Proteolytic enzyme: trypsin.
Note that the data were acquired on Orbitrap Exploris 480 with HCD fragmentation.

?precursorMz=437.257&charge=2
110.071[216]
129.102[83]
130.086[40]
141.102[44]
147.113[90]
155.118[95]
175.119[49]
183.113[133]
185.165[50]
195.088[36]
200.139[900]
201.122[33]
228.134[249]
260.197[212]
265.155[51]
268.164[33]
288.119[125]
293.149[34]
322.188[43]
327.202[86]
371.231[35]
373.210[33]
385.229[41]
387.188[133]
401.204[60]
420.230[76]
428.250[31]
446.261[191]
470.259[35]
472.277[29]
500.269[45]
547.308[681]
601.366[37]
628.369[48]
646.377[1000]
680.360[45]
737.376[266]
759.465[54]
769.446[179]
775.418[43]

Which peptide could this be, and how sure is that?
NLVTGEIK
P(correct): 99%

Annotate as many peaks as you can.
646.377 = y6; 200.139 = a2; 547.308 = y5; 228.134 = b2; 260.197 = y2; 446.261 = y4; 183.113 = VT-H2O internal; 387.188 = VTGE internal; 288.119 = TGE internal; 147.113 = y1; 327.202 = b3; 129.102 = y1-H2O; 401.204 = TGEI internal; 759.465 = y7; 265.155 = y5-H2O^2; 628.369 = y6-H2O; 130.086 = y1-NH3; 371.231 = y3-H2O; 201.122 = VT internal; 428.250 = b4